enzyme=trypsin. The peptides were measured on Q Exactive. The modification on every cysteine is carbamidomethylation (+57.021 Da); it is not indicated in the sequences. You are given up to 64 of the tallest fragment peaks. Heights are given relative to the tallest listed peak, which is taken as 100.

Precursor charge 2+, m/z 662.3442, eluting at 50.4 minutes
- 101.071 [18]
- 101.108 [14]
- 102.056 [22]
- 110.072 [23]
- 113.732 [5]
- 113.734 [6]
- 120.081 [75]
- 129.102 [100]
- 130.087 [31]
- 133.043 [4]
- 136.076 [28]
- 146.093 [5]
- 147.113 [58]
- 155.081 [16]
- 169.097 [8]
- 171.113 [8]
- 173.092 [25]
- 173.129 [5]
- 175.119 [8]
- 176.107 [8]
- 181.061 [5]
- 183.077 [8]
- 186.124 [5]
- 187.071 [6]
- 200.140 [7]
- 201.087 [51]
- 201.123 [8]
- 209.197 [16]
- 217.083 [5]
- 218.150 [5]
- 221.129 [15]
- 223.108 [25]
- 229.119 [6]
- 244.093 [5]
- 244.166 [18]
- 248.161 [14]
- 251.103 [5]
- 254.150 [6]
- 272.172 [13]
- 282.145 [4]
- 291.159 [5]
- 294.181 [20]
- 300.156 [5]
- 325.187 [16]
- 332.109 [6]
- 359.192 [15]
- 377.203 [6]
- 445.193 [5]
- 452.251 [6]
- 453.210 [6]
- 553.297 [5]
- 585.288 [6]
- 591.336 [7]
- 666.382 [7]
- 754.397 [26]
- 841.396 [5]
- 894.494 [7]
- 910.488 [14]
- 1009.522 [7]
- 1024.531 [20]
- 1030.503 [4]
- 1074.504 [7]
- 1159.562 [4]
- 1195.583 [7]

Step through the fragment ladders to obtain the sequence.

Given a precursor m/z of 662.3442 and a charge of 2+, the neutral mass equals 1322.674 Da.

Series: y; read from: C-terminus; start: water plus a proton (19.018):
y1 147.113: +128.095 = K
y2 294.181: +147.068 = F
y4 452.251: +158.070 = maybe A + S, or G + T; order not shown
y5 553.297: +101.046 = T
y6 666.382: +113.085 = L/I
y8 894.494: +228.112 = maybe D + L/I, or E + V, or M + P; order not shown
y9 1009.522: +115.028 = D
y? 1195.583: +186.061 = maybe W, or A + D, or E + G; order not shown
The whole peptide (MH+) lies 128.10 above the last y ion, matching K

Take a proton (1.007) as the start and read the b series from the N-terminus:
b2 186.124: +185.117 = maybe G + K; order not shown
b? 1030.503: +844.379 = residues not identified by this step
Taking water and the last b ion from MH+ leaves 275.17 = maybe F + K; order not shown

The complement of y 1195.583 lies 57.02 from b 186.124: G
The complement of y 1009.522 lies 129.04 from b 186.124: E

From these steps alone: KGED{228.112}LT{158.070}FK. Any L could be I.

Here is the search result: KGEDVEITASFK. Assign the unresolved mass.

The gap of 228.112 is VE, calculated 228.111.
The gap of 158.070 is AS, calculated 158.069.
Total: 1322.672 Da calculated, 1322.674 Da from the precursor.

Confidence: 0.99
Fragment annotation: 101.108 [a1]; 102.056 [imm. E]; 120.081 [imm. F]; 129.102 [y1-H2O]; 130.087 [y1-NH3]; 147.113 [y1]; 169.097 [b2-NH3]; 186.124 [b2]; 294.181 [y2]; 452.251 [y4]; 553.297 [y5]; 666.382 [y6]; 894.494 [y8]; 1009.522 [y9]; 1030.503 [b10]; 1159.562 [b11-H2O]; 1195.583 [y11]
Further peaks fit a co-eluting peptide: EAVNGVYTIETK, 2+, precursor 662.34. Ions: 201.087 [b2]; 248.161 [y2]; 300.156 [b3]; 377.203 [y3]; 591.336 [y5]; 754.397 [y6]; 910.488 [y8]; 1024.531 [y9]